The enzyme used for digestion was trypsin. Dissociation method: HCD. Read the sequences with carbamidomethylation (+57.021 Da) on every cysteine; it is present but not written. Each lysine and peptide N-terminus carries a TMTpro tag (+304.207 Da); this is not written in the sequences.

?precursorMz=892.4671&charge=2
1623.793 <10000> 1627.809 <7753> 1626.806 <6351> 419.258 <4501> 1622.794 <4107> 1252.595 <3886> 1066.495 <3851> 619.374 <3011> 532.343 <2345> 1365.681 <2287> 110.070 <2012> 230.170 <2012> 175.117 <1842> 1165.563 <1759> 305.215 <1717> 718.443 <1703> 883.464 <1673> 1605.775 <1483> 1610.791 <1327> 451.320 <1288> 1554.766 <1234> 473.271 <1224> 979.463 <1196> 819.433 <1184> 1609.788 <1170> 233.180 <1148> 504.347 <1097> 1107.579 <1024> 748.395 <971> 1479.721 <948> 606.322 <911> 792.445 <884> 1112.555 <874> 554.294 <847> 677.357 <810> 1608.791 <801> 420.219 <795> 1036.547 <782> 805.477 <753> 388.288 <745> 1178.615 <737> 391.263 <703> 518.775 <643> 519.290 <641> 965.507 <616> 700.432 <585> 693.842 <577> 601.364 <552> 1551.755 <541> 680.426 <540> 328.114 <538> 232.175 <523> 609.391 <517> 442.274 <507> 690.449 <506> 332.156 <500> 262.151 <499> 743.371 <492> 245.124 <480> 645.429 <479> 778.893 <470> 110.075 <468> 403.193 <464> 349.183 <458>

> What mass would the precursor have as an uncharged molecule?
Mass (neutral) 1782.920 Da, computed as (m/z − 1.00728) × 2.

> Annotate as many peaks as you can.
419.258 is b1, 1252.595 is y13, 1066.495 is y11, 619.374 is b3, 532.343 is b2, 1365.681 is y14, 175.117 is y1, 1165.563 is y12, 305.215 is tag ion, 718.443 is b4, 883.464 is p-H2O(2+), 979.463 is y10, 819.433 is y9, 504.347 is a2, 1107.579 is b8, 748.395 is y8, 606.322 is y6, 677.357 is y7, 420.219 is y4, 1036.547 is b7, 805.477 is b5, 1178.615 is b9, 391.263 is a1, 519.290 is y5, 965.507 is b6, 700.432 is b4-H2O, 601.364 is b3-H2O, 690.449 is a4, 332.156 is y3-NH3, 262.151 is y2, 245.124 is y2-NH3, 403.193 is y4-NH3, 349.183 is y3

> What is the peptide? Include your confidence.
NLSVSCAAASVASSR
ID confidence: very strong